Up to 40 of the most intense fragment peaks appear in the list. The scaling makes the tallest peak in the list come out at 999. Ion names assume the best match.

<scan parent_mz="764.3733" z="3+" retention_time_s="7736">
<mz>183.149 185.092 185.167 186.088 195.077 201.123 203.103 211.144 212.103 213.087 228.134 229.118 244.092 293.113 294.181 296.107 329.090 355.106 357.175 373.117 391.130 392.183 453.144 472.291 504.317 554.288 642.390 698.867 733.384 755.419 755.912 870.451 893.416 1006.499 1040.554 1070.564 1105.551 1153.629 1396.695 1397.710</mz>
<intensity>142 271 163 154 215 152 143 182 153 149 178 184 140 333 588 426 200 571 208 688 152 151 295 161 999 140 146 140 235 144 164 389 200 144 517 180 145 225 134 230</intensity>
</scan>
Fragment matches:
183.15: internal PL-CO
201.12: internal EV-CO
203.10: a2
211.14: internal PL
213.09: b2-H2O
228.13: internal LN
229.12: internal EV
244.09: internal NE
293.11: internal YE
294.18: y2
357.18: internal LNE
373.12: b3-H2O
391.13: b3
392.18: internal YEV
453.14: internal C(cam)YE
504.32: y4
698.87: y12++
733.38: y6
755.42: y13++
870.45: y7
1040.55: y9
1153.63: y10
1396.70: y12
Leading candidate: ETC(cam)YEVLNELGLHNDPLFK
Conf.: confident
Calculated monoisotopic mass: 2290.0940 Da; Share of listed intensity explained: 64%; Bonds covered: 9 of 18; Source protein: Citrate synthase (gltA, Q1LKG8); Species: Cupriavidus metallidurans; Precursor neutral mass: 2290.098 Da; Residues whose order the peaks leave open: E1-C3, Y4-V6, N8-E9, G11-L12, N14-D15, P16-L17, F18-K19

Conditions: The sample derives from Cupriavidus metallidurans CH34. Conditions of this sample: medium: Tris-buffered mineral salt medium with sodium gluconate. Enzyme used for proteolysis: trypsin. The mass spectrometer used was Orbitrap Exploris 480, with HCD as the fragmentation method.